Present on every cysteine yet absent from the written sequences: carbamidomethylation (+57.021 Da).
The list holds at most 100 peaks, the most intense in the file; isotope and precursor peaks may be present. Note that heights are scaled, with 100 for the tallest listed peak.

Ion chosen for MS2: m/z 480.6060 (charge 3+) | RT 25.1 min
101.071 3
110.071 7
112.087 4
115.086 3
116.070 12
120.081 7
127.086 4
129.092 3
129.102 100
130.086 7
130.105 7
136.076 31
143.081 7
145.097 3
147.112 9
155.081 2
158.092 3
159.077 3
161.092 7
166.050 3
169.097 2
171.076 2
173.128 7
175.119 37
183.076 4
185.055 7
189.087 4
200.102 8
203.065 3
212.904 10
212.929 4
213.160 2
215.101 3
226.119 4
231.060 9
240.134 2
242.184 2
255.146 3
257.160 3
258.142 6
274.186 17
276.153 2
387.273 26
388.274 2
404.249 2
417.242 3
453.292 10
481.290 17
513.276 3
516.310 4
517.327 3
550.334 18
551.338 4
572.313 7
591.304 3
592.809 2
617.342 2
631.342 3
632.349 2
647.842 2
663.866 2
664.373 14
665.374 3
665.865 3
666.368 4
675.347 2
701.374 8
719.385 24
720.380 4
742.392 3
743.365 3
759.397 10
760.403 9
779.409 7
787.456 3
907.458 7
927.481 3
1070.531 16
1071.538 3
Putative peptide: LKKYQDNYIVR - 99%
Molecular formula: C66H106N18O18
Theoretical neutral mass: 1438.7932 Da
Error: +2.0 ppm
Explained intensity: 38%
Cleavages seen: 10 of 10
Precursor neutral mass: 1438.796 Da
What each peak is: 101.071 -> imm Q; 112.087 -> imm R-17; 136.076 -> imm Y; 158.092 -> y1-17; 175.119 -> y1; 242.184 -> b2; 257.160 -> y2-17; 274.186 -> y2; 387.273 -> y3; 388.274 -> y3 isotope; 516.310 -> b4-17; 550.334 -> y4; 551.338 -> y4 isotope; 591.304 -> y9-17^2+; 663.866 -> y10^2+; 664.373 -> y5; 665.374 -> y5 isotope; 759.397 -> b6-17; 760.403 -> b6-17 isotope; 779.409 -> y6; 907.458 -> y7; 1070.531 -> y8; 1071.538 -> y8 isotope

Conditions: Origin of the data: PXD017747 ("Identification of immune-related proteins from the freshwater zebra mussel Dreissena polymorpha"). Sample from Dreissena polymorpha. Proteolysis: trypsin. The instrument used was Q Exactive HF.